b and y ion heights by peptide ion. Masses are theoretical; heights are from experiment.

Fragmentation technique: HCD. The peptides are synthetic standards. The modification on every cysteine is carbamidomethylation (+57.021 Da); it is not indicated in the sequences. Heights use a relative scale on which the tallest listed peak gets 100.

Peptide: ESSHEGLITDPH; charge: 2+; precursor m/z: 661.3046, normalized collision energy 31
156.0768	61	y1
217.0819	4	b2
253.1295	100	y2
368.1565	4	y3
441.1729	7	b4
469.2041	3	y4
509.7513	3	y9^2
570.2155	10	b5
582.2882	2	y5
596.7833	2	y11^2
627.2369	3	b6
740.3210	14	b7
752.3937	5	y7
853.4050	9	b8
881.4363	4	y8
954.4527	2	b9
1069.4796	25	b10
1166.5323	2	b11

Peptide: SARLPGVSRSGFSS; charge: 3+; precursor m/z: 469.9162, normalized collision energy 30
106.0499	40	y1
159.0764	2	b2
193.0819	18	y2
263.1608	2	b5^2
291.6715	2	b6^2
315.1775	6	b3
341.2057	2	b7^2
428.2616	8	b4
462.7723	6	b9^2
506.2883	2	b10^2
534.7991	34	b11^2
582.3358	27	b6
608.3333	100	b12^2
625.3360	3	y12^2
640.3049	3	y6
651.8493	67	b13^2
660.8546	3	y13^2
681.4042	3	b7
727.3369	19	y7
826.4053	1	y8
883.4268	2	y9

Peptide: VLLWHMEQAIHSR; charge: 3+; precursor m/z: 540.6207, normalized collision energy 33
175.1190	5	y1
200.1086	7	y3^2
213.1598	37	b2
256.6506	3	y4^2
262.1510	10	y2
292.1692	1	y5^2
326.2438	5	b3
356.1985	1	y6^2
399.2099	30	y3
486.2400	8	y8^2
512.2939	14	y4
554.7695	100	y9^2
583.3311	15	y5
647.8091	39	y10^2
649.3820	2	b5
704.3511	49	y11^2
711.3896	14	y6
760.8932	23	y12^2
780.4225	1	b6
840.4323	28	y7
909.4651	2	b7
971.4727	40	y8
1037.5237	2	b8
1108.5316	14	y9

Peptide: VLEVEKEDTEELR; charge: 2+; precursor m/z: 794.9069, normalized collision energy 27
175.1190	12	y1
213.1598	45	b2
288.2030	32	y2
342.2024	75	b3
417.2456	8	y3
441.2708	24	b4
510.2538	9	y8^2
546.2882	7	y4
570.3134	14	b5
574.7751	8	y9^2
624.3093	45	y10^2
647.3359	23	y5
688.8306	100	y11^2
745.3727	42	y12^2
762.3629	28	y6
827.4509	12	b7
891.4054	67	y7
942.4778	15	b8
1019.5004	60	y8
1148.5430	74	y9
1247.6113	27	y10
1301.6107	12	b11
1376.6539	28	y11

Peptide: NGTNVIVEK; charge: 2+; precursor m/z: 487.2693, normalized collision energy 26
147.1128	32	y1
172.0717	35	b2
273.1194	20	b3
276.1554	32	y2
351.2133	5	y6^2
375.2238	61	y3
387.1623	4	b4
401.7371	5	y7^2
430.2478	2	y8^2
486.2307	10	b5
488.3079	70	y4
587.3763	40	y5
599.3148	4	b6
698.3832	2	b7
701.4192	100	y6
802.4669	56	y7
859.4883	42	y8

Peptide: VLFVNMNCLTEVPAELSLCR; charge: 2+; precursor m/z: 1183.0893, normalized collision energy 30
175.1190	3	y1
213.1598	16	b2
335.1496	4	y2
360.2282	19	b3
448.2337	3	y3
459.2966	3	b4
535.2657	11	y4
573.3395	1	b5
648.3497	9	y5
704.3800	4	b6
777.3923	3	y6
848.4294	3	y7
945.4822	100	y8
978.4536	3	b8
1044.5507	20	y9
1091.5376	1	b9
1173.5933	13	y10
1274.6409	21	y11
1387.7250	11	y12
1547.7556	6	y13
1661.7986	6	y14
1792.8390	1	y15
1906.8820	3	y16

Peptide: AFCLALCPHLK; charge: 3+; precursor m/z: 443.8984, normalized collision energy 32
147.1128	15	y1
219.1128	18	b2
247.6579	4	y4^2
260.1969	16	y2
327.6732	8	y5^2
379.1435	15	b3
384.2153	8	y6^2
397.2558	33	y3
419.7338	5	y7^2
492.2275	7	b4
494.3085	100	y4
556.2912	2	y9^2
563.2646	5	b5
654.3392	37	y5
767.4233	41	y6
838.4604	75	y7
951.5444	11	y8

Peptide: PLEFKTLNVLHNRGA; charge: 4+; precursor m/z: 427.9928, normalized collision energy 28
211.1441	33	b2
277.6433	36	y5^2
303.1775	5	y3
334.1854	21	y6^2
340.1867	45	b3
358.7025	5	b6^2
383.7196	7	y7^2
408.2387	2	y11^3
417.2205	62	y4
431.5836	5	b11^3
440.7410	43	y8^2
457.2615	29	y12^3
472.2660	7	b8^2
487.2551	17	b4
497.2831	55	y9^2
500.2757	19	y13^3
521.8002	10	b9^2
537.9704	79	y14^3
547.8069	74	y10^2
554.2794	100	y5
611.8544	21	y11^2
615.3501	7	b5
667.3634	38	y6
685.3886	31	y12^2
749.9099	5	y13^2
766.4318	10	y7
880.4748	12	y8

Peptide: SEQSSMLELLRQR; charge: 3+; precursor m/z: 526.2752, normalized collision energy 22
217.0819	27	b2
345.1405	6	b3
407.7483	2	y6^2
432.1725	2	b4
464.2903	3	y7^2
529.8106	4	y8^2
573.3266	11	y9^2
616.8427	48	y10^2
680.8719	100	y11^2
745.3932	2	y12^2

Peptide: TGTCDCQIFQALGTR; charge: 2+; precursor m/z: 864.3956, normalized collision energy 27
159.0764	4	b2
175.1190	8	y1
260.1241	5	b3
276.1666	7	y2
333.1881	57	y3
420.1548	5	b4
446.2722	30	y4
517.3093	42	y5
535.1817	14	b5
597.3084	2	y10^2
645.3679	40	y6
695.2123	4	b6
734.8372	12	y12^2
785.3610	9	y13^2
792.4363	100	y7
813.8718	4	y14^2
823.2709	11	b7
905.5203	42	y8
936.3550	19	b8
1033.5789	25	y9
1083.4233	6	b9
1193.6095	29	y10
1211.4819	5	b10
1282.5190	7	b11
1308.6365	31	y11
1395.6031	6	b12
1452.6246	1	b13
1468.6671	10	y12

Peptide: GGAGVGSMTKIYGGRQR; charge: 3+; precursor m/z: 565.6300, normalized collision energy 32
115.0502	1	b2
175.1190	3	y1
186.0873	4	b3
243.1088	14	b4
342.1772	4	b5
489.2856	2	y8^2
539.8094	5	y9^2
605.3297	8	y10^2
648.8457	13	y11^2
677.3564	100	y12^2
726.8906	13	y13^2
755.4014	23	y14^2
790.9199	3	y15^2

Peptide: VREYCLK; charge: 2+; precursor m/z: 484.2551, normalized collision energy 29
147.1128	71	y1
256.1768	7	b2
260.1969	25	y2
354.6603	20	b5^2
385.2194	8	b3
420.2275	8	y3
434.7209	4	y6^2
548.2827	37	b4
583.2908	8	y4
708.3134	100	b5
712.3334	16	y5
821.3975	68	b6

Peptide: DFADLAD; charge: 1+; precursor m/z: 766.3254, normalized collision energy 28
134.0448	5	y1
205.0819	7	y2
263.1026	25	b2
318.1660	7	y3
334.1397	27	b3
433.1929	10	y4
449.1667	100	b4
504.2300	8	y5
562.2507	98	b5
633.2878	82	b6

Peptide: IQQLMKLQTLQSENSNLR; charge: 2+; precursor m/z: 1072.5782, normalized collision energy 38
175.1190	19	y1
242.1499	100	b2
288.2030	6	y2
370.2085	98	b3
402.2459	6	y3
483.2926	24	b4
489.2780	8	y4
603.3209	20	y5
614.3331	7	b5
732.3635	8	y6
765.9153	7	y13^2
819.3955	26	y7
831.4356	2	y14^2
855.5121	9	b7
947.4541	29	y8
983.5707	2	b8
1060.5382	29	y9
1161.5858	54	y10
1289.6444	60	y11
1402.7285	59	y12
1530.8235	24	y13
1661.8639	12	y14